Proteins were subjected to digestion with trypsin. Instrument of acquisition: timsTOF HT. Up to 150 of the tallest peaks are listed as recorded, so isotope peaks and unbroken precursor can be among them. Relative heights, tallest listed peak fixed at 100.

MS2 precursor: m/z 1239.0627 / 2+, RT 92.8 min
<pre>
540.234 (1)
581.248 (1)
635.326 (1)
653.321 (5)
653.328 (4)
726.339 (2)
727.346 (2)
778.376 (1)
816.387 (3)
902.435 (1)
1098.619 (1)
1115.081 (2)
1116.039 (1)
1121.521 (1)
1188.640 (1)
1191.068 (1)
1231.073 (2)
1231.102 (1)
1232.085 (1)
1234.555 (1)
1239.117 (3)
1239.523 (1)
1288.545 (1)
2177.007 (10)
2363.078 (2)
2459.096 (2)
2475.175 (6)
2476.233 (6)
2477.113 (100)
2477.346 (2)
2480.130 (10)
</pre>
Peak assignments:
- y6, 726.34
- y19, 2177.01
- y21, 2363.08
- b7, 540.23
- b8, 653.33
- b9, 816.39
- b8-H2O, 635.33
- precursor, 2477.11
- y6 isotope, 727.35
Sequence: GGGEPAAIYFDNSQTGWYLGMDK
Posterior probability: 90%
Precursor mass error: +4.2 ppm | Share of listed intensity explained: 71% | Bond coverage: 6 of 22 | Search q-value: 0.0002 | Measured neutral mass: 2476.111 Da